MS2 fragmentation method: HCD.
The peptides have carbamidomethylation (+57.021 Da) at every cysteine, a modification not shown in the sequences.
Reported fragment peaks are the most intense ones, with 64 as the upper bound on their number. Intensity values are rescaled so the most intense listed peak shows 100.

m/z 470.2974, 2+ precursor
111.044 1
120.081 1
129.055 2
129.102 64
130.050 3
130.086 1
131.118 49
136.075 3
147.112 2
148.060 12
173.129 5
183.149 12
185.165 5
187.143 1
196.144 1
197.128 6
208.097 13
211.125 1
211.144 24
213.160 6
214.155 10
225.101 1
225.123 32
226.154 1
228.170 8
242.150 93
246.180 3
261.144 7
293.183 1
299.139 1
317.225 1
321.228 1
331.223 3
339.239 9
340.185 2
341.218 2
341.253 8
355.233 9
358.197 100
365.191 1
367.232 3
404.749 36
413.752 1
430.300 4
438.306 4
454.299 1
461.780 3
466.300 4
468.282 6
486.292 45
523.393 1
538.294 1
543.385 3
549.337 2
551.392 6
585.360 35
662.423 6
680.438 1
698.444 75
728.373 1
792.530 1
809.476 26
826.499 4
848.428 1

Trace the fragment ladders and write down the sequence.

The precursor ion at m/z 470.2974 carries charge 2+, so its neutral mass is 938.580 Da.

y series, read from the C-terminus, starting from water plus a proton (19.018):
y1 148.060: +129.042 = E
y2 261.144: +113.084 = L/I
y3 358.197: +97.053 = P
y4 486.292: +128.095 = K
y5 585.360: +99.068 = V
y6 698.444: +113.084 = L/I
y7 826.499: +128.055 = Q
Subtracting the last y ion from MH+: 113.09 = L/I

From a start of one proton (1.007), the b ions read from the N-terminal end:
b2 242.150: +241.143 = maybe L/I + Q; order not shown
b3 355.233: +113.083 = L/I
b4 454.299: +99.066 = V
b ion 792.530: +338.231 = an unread stretch
Step from the final b ion to the whole peptide (MH+ - H2O): 129.05 = E

The assignment is LQIVKPLE, and calculation gives its mass as 938.580 Da. Caveat: nothing in these steps tells L from I.

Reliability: firm
Annotated peaks: 148.060 (y1); 261.144 (y2); 358.197 (y3); 486.292 (y4); 585.360 (y5); 293.183 (y5 2+); 698.444 (y6); 826.499 (y7); 413.752 (y7 2+); 242.150 (b2); 355.233 (b3); 454.299 (b4); 792.530 (b7); 130.050 (y1-H2O); 340.185 (y3-H2O); 468.282 (y4-H2O); 680.438 (y6-H2O); 809.476 (y7-NH3); 404.749 (y7-H2O 2+); 225.123 (b2-NH3); 662.423 (b6-NH3); 331.223 (b6-H2O 2+); 214.155 (a2); 461.780 (p-NH3 2+); 183.149 (PL-CO internal); 185.165 (IV-CO internal); 211.144 (PL internal); 213.160 (IV internal); 226.154 (KP internal); 228.170 (VK internal); 339.239 (KPL internal); 341.218 (QIV internal); 341.253 (IVK internal); 438.306 (IVKP internal)